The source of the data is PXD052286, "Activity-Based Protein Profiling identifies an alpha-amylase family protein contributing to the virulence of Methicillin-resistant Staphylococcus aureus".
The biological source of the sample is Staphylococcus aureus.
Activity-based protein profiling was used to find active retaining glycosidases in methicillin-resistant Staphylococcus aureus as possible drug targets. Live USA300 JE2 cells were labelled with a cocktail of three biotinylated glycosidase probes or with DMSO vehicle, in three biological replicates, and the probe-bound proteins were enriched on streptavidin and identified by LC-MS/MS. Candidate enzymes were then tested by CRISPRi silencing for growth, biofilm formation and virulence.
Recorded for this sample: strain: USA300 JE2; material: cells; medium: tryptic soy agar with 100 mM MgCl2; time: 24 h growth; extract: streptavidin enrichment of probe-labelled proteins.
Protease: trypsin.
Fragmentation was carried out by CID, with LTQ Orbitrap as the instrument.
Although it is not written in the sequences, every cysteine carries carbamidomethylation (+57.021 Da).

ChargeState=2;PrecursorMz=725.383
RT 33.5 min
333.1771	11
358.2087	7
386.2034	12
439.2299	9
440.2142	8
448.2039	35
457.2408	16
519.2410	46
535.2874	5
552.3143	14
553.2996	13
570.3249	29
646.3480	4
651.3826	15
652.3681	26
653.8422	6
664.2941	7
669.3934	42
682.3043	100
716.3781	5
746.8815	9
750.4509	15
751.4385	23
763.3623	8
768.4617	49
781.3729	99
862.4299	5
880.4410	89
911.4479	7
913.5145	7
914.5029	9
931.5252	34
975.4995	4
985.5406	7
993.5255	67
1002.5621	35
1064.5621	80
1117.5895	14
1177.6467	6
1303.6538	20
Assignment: SANIALVVYADGEK [0.99]
PTMs: none
Elemental formula: C64H104N16O22
Share of listed intensity explained: 97%
Cleavages seen: 11 of 13
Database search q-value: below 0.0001
From protein: Large ribosomal subunit protein uL2 (rplB, P60431)
Residues: 88-101
Species: Staphylococcus aureus
Neutral mass: 1448.751 Da
Stretches of unproven order: S1-A2, G12-E13
Annotated peaks: 333.1771 -> y3; 358.2087 -> a4; 386.2034 -> b4; 439.2299 -> b5-H2O; 440.2142 -> b5-NH3; 448.2039 -> y4; 457.2408 -> b5; 519.2410 -> y5; 552.3143 -> b6-H2O; 553.2996 -> b6-NH3; 570.3249 -> b6; 646.3480 -> y12²⁺; 651.3826 -> b7-H2O; 652.3681 -> b7-NH3; 664.2941 -> y6-H2O; 669.3934 -> b7; 682.3043 -> y6; 716.3781 -> p-H2O²⁺; 750.4509 -> b8-H2O; 751.4385 -> b8-NH3; 763.3623 -> y7-H2O; 768.4617 -> b8; 781.3729 -> y7; 862.4299 -> y8-H2O; 880.4410 -> y8; 913.5145 -> b9-H2O; 914.5029 -> b9-NH3; 931.5252 -> b9; 985.5406 -> b10-NH3; 993.5255 -> y9; 1002.5621 -> b10; 1064.5621 -> y10; 1117.5895 -> b11; 1177.6467 -> y11; 1303.6538 -> b13